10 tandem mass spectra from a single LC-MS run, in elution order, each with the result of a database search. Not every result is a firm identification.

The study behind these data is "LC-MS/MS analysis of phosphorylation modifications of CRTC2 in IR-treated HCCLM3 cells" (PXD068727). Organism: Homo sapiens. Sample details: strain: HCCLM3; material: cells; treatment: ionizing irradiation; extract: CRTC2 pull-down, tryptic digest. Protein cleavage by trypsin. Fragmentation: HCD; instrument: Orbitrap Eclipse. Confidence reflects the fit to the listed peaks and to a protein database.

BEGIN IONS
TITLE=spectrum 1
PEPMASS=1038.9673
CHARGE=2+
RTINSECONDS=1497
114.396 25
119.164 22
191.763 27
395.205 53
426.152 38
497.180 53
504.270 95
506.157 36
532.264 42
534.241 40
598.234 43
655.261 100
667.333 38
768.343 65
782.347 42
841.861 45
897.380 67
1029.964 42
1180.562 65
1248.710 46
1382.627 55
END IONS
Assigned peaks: 426.15 = y3 | 497.18 = y4 | 598.23 = y5 | 655.26 = y6 | 768.34 = y7 | 897.38 = y8 | 1382.63 = y13 | 841.86 = y15²⁺ | 395.21 = b4 | 532.26 = b5 | 782.35 = b7 | 534.24 = b10²⁺ | 1180.56 = b11 | 504.27 = a5 | 1029.96 = parent-H2O²⁺
First choice: TGVHHYSGNNIELGTAC(cys)GK (0.85)
Modifications: cysteinylation on C17 | Chemical formula: C85H133N27O30S2 | Monoisotopic mass: 2075.9153 Da | Observed mass: 2075.920 Da

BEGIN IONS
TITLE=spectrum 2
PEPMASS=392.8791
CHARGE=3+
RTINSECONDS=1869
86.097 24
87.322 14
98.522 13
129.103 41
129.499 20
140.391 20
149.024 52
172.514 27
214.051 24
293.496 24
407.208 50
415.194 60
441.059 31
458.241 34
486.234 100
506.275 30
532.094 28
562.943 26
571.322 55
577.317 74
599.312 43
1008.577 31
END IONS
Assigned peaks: 407.21 = y3 | 506.28 = y4 | 577.32 = y5 | 415.19 = b3 | 486.23 = b4 | 599.31 = b5 | 571.32 = a5 | 86.10 = immonium L/I
First choice: REEAIAVTMR at M+1 (0.99)
Modifications: none | Chemical formula: C48H86N16O16S | Monoisotopic mass: 1174.6128 Da | Observed mass: 1175.615 Da (M+1 peak)

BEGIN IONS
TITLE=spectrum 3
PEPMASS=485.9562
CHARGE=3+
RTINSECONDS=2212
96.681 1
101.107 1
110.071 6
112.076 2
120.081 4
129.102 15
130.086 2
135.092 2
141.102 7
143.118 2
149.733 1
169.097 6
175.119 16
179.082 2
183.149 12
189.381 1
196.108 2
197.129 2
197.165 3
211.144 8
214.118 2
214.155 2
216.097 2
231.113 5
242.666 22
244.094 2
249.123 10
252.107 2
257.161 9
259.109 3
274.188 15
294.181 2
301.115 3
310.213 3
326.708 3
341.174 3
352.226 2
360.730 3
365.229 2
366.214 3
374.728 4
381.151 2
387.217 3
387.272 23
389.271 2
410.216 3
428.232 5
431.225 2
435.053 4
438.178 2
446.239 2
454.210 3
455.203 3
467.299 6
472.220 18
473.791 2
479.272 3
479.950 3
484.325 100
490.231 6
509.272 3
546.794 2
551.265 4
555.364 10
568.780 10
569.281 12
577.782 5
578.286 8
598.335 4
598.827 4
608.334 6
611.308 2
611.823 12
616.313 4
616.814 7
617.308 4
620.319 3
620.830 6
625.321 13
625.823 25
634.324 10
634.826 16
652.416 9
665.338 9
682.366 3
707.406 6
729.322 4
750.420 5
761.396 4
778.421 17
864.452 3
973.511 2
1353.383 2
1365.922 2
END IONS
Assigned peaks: 294.18 = y2 | 509.27 = y4 | 608.33 = y5 | 707.41 = y6 | 479.27 = y8²⁺ | 374.73 = b6²⁺ | 473.79 = b8²⁺ | 129.10 = y1-H2O | 130.09 = y1-NH3 | 598.34 = y10-H2O²⁺ | 598.83 = y10-NH3²⁺ | 366.21 = b6-NH3²⁺ | 101.11 = a1 | 479.95 = parent-NH3³⁺ | 110.07 = immonium H | 120.08 = immonium F
First choice: KIQQIHVVSQFK at M+1 (0.55)
Observed mass: 1454.847 Da (M+1 peak)

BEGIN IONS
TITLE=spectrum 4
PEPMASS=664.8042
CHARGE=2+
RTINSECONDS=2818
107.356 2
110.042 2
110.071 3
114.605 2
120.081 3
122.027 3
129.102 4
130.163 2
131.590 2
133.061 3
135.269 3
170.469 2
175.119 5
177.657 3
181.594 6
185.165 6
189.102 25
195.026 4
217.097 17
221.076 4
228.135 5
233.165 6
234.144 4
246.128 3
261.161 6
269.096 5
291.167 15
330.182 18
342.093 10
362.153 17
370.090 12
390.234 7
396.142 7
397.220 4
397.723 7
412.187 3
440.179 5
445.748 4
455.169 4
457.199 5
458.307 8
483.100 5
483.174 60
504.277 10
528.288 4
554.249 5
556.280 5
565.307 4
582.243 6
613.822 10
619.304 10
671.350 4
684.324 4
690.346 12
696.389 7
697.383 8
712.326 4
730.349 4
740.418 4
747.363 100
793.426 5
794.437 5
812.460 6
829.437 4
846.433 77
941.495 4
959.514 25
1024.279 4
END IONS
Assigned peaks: 234.14 = y2 | 291.17 = y3 | 390.23 = y4 | 504.28 = y5 | 619.30 = y6 | 690.35 = y7 | 747.36 = y8 | 846.43 = y9 | 959.51 = y10 | 370.09 = b2 | 483.17 = b3 | 582.24 = b4 | 129.10 = y1-H2O | 730.35 = y8-NH3 | 941.50 = y10-H2O | 195.03 = a1 | 342.09 = a2 | 554.25 = a4 | 228.14 = int VGA | 233.17 = int FI-CO | 261.16 = int FI | 120.08 = immonium F
First choice: C(cys)FIVGADNVGSK (0.85)
Modifications: cysteinylation on C1 | Chemical formula: C55H89N15O19S2 | Monoisotopic mass: 1327.5901 Da | Observed mass: 1327.594 Da

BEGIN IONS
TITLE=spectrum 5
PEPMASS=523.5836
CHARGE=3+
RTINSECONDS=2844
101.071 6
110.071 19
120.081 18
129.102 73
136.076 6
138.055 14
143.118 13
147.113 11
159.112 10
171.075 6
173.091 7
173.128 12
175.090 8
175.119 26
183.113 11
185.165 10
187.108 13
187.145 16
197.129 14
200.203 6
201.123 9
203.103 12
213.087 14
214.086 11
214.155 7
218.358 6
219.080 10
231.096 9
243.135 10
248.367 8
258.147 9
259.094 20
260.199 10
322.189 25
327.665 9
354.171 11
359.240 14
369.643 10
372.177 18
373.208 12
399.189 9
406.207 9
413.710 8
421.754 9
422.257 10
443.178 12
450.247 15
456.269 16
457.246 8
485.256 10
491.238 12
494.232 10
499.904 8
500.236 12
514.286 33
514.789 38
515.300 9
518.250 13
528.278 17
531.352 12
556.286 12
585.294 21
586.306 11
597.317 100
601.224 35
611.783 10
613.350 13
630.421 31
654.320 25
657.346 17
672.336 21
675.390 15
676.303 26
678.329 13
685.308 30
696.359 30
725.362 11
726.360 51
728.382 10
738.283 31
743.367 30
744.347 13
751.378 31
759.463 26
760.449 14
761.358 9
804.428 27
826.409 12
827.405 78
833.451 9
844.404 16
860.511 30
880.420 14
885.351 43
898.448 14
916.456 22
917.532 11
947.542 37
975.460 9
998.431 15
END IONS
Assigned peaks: 175.12 = y1 | 322.19 = y2 | 601.22 = y4 | 738.28 = y5 | 369.64 = y5²⁺ | 885.35 = y6 | 443.18 = y6²⁺ | 998.43 = y7 | 685.31 = y10²⁺ | 499.90 = y11³⁺ | 611.78 = y9-H2O²⁺ | 676.30 = y10-H2O²⁺ | 183.11 = b2-NH3 | 110.07 = immonium H | 120.08 = immonium F | 500.24 = y11³⁺ iso1
First choice: AKEELIFHC(cys)GFR (0.85)
Modifications: cysteinylation on C9 | Chemical formula: C69H105N19O19S2 | Monoisotopic mass: 1567.7276 Da | Observed mass: 1567.729 Da

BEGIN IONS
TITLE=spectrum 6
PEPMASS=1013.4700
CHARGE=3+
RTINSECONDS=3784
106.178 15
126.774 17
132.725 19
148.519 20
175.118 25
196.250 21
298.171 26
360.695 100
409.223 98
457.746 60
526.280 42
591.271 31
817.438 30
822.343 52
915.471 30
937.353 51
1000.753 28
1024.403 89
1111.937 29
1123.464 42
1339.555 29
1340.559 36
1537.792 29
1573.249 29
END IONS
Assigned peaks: 175.12 = y1 | 591.27 = y5 | 822.34 = y7 | 937.35 = y8 | 1024.40 = y9 | 1123.46 = y10 | 1339.56 = y12 | 526.28 = b6 | 360.70 = b8²⁺ | 817.44 = b9 | 409.22 = b9²⁺ | 457.75 = b10²⁺ | 1340.56 = y12 iso1
First choice: SGAGPRPPPPPPSLTDSSSEVSDC(cam)ASEEAR at M+1 (0.90)
Modifications: carbamidomethylation on C24 | Chemical formula: C124H197N37O50S | Monoisotopic mass: 3036.3731 Da | Observed mass: 3037.388 Da (M+1 peak)

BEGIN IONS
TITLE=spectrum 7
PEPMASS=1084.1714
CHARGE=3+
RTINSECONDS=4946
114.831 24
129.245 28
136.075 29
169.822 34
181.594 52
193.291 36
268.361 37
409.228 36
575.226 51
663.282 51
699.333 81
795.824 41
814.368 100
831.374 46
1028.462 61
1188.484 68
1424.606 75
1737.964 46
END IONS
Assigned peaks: 699.33 = y6 | 814.37 = y7 | 1028.46 = y9 | 1188.48 = y10 | 663.28 = y11²⁺ | 1424.61 = y12 | 136.08 = immonium Y
First choice: YVSGDVTHPQAGAEDALIVHC(cam)VDDSGHWGR at M+2 (0.60)
Observed mass: 3249.492 Da (M+2 peak)

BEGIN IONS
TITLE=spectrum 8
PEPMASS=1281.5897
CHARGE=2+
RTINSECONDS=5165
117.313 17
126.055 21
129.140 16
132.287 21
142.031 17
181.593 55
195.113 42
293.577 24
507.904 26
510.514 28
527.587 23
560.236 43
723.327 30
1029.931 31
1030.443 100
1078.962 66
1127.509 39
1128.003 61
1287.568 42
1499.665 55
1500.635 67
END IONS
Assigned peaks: 723.33 = y5 | 1287.57 = y9 | 1499.67 = y11 | 1029.93 = y16²⁺
First choice: LPPPPPPSYDPDYIQC(cam)PYC(cam)QR at M+2 (0.60)
Observed mass: 2561.165 Da (M+2 peak)

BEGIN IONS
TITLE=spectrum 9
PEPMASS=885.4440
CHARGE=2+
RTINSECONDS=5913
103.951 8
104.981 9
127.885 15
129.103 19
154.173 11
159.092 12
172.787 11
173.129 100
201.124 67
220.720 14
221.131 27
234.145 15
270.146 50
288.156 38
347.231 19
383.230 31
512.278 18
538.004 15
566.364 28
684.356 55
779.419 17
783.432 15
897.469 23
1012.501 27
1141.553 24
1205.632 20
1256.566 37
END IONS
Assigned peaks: 234.15 = y2 | 347.23 = y3 | 684.36 = y6 | 783.43 = y7 | 897.47 = y8 | 1012.50 = y9 | 1141.55 = y10 | 1256.57 = y11 | 201.12 = b2 | 288.16 = b3 | 129.10 = y1-H2O | 270.15 = b3-H2O | 383.23 = b4-H2O | 173.13 = a2
First choice: TVSLLDEN(deam)NVSSYLSK (0.90) / TVSLLDENN(deam)VSSYLSK (0.05)
Modifications: deamidation on N8 | Chemical formula: C76H124N18O30 | Monoisotopic mass: 1768.8731 Da | Observed mass: 1768.873 Da

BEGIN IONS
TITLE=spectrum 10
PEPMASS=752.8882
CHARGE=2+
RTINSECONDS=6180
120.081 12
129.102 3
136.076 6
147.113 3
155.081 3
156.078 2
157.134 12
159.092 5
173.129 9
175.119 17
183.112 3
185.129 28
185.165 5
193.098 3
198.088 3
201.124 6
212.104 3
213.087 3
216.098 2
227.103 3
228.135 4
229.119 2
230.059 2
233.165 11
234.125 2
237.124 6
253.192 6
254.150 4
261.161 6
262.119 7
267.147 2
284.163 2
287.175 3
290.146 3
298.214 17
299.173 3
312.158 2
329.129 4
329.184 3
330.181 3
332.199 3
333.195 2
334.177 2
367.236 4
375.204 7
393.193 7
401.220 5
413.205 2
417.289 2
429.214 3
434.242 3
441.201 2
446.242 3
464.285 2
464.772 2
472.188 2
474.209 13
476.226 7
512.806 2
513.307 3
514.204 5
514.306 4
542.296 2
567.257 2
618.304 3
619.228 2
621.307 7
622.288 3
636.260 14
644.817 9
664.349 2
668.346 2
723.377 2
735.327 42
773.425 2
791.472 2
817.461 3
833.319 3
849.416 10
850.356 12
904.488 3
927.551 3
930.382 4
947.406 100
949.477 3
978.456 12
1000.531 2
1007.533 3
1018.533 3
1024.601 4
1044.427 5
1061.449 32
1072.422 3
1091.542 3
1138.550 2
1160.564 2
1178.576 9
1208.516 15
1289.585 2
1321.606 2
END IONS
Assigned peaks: 147.11 = y1 | 333.20 = y2 | 434.24 = y3 | 664.35 = y5 | 949.48 = y8 | 367.24 = b4 | 129.10 = y1-H2O | 185.17 = a2 | 159.09 = immonium W
First choice: VLGPGMDGIMVTWK at M+1 (0.50)
Observed mass: 1503.762 Da (M+1 peak)